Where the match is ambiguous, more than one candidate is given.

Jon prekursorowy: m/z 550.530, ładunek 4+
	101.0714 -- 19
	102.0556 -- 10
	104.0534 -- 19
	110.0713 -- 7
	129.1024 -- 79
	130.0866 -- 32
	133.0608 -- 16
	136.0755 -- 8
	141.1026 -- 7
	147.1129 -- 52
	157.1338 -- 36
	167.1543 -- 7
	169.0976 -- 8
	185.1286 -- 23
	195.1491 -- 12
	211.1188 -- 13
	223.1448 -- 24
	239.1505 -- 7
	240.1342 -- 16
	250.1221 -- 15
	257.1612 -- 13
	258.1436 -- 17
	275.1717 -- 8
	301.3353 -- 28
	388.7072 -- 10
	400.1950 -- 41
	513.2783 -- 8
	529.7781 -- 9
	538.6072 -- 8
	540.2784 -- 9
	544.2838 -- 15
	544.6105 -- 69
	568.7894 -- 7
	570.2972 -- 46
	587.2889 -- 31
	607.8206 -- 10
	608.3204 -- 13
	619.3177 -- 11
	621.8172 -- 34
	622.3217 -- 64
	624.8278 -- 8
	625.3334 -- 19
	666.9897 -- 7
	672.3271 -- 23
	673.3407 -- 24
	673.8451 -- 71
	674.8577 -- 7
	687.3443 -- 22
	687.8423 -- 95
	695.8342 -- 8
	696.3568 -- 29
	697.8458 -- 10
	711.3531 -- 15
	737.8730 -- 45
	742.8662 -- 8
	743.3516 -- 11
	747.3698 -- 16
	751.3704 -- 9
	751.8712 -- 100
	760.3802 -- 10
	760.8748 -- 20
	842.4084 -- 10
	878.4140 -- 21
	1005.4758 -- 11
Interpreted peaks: y1 = 147.1129; y2 = 250.1221; y7^2 = 388.7072; y10 = 1005.4758; y12^2 = 587.2889; y20^3 = 672.3271; b2 = 185.1286; y1-H2O = 129.1024; y1-NH3 = 130.0866; a2 = 157.1338; Imm-Q = 101.0714; Imm-E = 102.0556
Leading candidate: ALVARQENGSPAGGDARGLECK (fairly high)
Modifications: none
Theoretical neutral mass: 2198.0862 Da
Share of listed intensity explained: 23%
Species: Mus musculus
Measured neutral mass: 2198.091 Da
Residues whose order the peaks leave open: A1-L2, V3-S10, P11-A12, G13-D15, A16-E20

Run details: In terms of species, the sample is from Mus musculus. The sample: strain: C57BL/10J; extract: SDS lysate, MED FASP LysC and trypsin digest. Protease for the digest: trypsin. Data were collected with HCD fragmentation on Q Exactive HF.